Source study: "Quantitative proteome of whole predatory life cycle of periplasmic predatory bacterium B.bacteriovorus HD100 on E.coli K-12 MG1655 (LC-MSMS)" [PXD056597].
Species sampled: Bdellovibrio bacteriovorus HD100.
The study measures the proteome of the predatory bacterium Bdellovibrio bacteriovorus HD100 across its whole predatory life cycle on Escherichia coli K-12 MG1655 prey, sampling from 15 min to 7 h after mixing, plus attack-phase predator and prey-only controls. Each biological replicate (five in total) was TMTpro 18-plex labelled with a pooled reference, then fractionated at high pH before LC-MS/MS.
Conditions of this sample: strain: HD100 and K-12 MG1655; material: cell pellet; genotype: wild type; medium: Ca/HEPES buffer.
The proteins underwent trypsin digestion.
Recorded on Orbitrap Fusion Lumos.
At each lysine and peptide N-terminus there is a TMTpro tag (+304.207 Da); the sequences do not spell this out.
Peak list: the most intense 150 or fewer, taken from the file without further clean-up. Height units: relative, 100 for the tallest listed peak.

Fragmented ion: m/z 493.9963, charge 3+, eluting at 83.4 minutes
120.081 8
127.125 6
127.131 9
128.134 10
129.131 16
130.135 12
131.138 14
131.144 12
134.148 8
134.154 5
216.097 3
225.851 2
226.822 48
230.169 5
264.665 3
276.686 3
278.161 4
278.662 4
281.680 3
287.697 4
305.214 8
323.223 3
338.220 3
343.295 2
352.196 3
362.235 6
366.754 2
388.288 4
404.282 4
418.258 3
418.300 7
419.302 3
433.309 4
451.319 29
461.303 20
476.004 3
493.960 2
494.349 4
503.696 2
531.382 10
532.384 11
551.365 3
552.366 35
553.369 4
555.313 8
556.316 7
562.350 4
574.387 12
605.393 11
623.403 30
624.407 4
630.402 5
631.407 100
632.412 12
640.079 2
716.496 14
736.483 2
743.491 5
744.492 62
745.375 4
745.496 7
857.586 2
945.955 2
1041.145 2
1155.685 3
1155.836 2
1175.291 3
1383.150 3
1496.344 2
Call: GVLGLIATK
Confidence: firm
Lower-ranked matches: n/a
Modifications: only the fixed ones | Elemental formula: C56[13C]14H124N12[15N]4O17 | Theoretical neutral mass: 1478.9681 Da | Mass error: -0.7 ppm | Cleavages seen: 8 of 8
Ion assignments: 451.319 (y1); 552.366 (y2); 276.686 (y2^2); 623.403 (y3); 736.483 (y4); 362.235 (b1); 461.303 (b2); 574.387 (b3); 631.407 (b4); 744.492 (b5); 605.393 (y3-H2O); 551.365 (y8-NH3^2); 433.309 (a2); 716.496 (a5); 305.214 (intact tag); 127.125 (reporter ion); 127.131 (reporter ion); 128.134 (reporter ion); 129.131 (reporter ion); 130.135 (reporter ion); 131.138 (reporter ion); 131.144 (reporter ion); 134.148 (reporter ion); 134.154 (reporter ion); 553.369 (y2 13C); 624.407 (y3 13C); 632.412 (b4 13C); 745.496 (b5 13C)